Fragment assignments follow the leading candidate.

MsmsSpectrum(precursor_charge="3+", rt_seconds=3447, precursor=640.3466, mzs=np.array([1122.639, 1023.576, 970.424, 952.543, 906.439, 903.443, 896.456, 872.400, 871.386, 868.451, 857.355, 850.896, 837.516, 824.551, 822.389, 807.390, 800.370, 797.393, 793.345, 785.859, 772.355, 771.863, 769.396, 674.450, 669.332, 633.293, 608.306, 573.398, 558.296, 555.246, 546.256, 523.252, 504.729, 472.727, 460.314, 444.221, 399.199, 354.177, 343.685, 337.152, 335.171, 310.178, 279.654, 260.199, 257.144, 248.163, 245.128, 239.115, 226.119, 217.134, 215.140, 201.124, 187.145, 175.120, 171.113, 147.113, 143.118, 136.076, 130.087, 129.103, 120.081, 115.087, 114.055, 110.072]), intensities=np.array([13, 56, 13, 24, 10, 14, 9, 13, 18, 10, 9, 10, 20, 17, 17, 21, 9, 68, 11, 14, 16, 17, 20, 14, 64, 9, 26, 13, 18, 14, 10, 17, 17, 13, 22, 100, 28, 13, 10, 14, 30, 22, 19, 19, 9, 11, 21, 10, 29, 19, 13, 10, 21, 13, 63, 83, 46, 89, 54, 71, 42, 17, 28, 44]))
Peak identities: y1-H2O (129.103); y1-NH3 (130.087); Y immonium (136.076); internal VA-CO (143.118); y1 (147.113); internal VA (171.113); y3²⁺ (187.145); internal LS (201.124); internal TL (215.140); internal PQ (226.119); y2 (260.199); b6²⁺ (335.171); internal PQQ (354.177); b7²⁺ (399.199); b4 (444.221); y4 (460.314); y5 (573.398); b6 (669.332); y6 (674.450); a7 (769.396); b7 (797.393); y7 (837.516); b8 (896.456); y8 (952.543); y9 (1023.576); y10 (1122.639)
Rank 1: DRATPQQVADYTLSLLK (99%)
Modifications: none
Elemental formula: C84H139N23O28
Precursor error: +1.0 ppm
Intensity explained: 61%
Bond coverage: 12 of 16
Residues whose order the peaks leave open: D1-T4, P5-Q6

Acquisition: Protease for the digest: trypsin. Which fragmentation method? HCD.